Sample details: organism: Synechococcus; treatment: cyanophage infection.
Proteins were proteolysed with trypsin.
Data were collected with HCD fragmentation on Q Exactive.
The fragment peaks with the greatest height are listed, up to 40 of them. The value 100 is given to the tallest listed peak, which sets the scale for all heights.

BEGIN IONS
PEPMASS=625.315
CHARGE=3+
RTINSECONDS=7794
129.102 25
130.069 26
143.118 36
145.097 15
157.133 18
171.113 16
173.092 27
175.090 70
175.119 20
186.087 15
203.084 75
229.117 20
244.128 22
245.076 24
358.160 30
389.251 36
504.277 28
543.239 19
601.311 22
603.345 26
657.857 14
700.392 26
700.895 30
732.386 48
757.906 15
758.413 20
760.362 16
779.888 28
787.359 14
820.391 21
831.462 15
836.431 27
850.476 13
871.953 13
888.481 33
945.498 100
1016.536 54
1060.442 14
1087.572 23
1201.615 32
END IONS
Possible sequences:
- MAIDEINAAGGVEVDGK(+57.02)K | likely, 70%
- anything else | unlikely, 30%
Observed mass: 1872.923 Da
Fragment matches: 945.498 is y9, 203.084 is b2, 175.090 is a2, 1016.536 is y10, 732.386 is y6, 389.251 is y3, 888.481 is y8, 1201.615 is y12, 358.160 is int IDE, 779.888 is y15 2+, 504.277 is y4, 836.431 is y16 2+, 603.345 is y5, 129.102 is y1-H2O, 245.076 is int DE, 1087.572 is y11, 244.128 is y4-NH3 2+, 601.311 is y12 2+, 229.117 is int ID, 831.462 is y7, 186.087 is int NA, 657.857 is y13 2+, 787.359 is b7, 871.953 is y17 2+